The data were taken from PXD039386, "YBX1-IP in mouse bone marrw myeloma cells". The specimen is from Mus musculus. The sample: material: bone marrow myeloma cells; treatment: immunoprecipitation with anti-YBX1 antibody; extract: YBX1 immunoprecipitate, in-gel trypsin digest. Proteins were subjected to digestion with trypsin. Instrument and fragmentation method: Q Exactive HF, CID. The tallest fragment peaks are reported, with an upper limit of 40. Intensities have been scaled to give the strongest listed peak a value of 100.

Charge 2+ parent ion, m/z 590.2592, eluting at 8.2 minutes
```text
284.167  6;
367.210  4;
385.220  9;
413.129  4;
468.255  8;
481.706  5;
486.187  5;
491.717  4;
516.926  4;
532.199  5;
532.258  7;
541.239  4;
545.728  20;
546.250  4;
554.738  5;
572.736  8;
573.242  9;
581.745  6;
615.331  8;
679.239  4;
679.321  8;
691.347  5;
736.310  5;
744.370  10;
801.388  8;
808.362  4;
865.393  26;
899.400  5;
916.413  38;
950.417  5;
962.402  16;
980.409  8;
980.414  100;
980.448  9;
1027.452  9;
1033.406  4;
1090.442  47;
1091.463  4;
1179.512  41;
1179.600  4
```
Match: AQN(deam)GEFM(ox)THK, probability 0.99
Error: +1.0 ppm
Explained intensity: 78%
Cleavages seen: 9 of 9
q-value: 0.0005
Precursor neutral mass: 1178.504 Da
Order not fixed by the main ion series: none
Marked peaks:
y2 284.17
y3-H2O 367.21
y3 385.22
y4-CH4SO 468.26
y8-H2O 2+ 481.71
y4 532.26
y9-H2O 2+ 545.73
y9 2+ 554.74
parent-NH3 2+ 581.75
y5 679.32
y6-CH4SO 744.37
y7-CH4SO 801.39
y6 808.36
y7 865.39
y8-CH4SO 916.41
y8-H2O 962.40
y8 980.41
b9 1033.41
y9-H2O 1090.44
y9-NH3 1091.46
parent 1179.51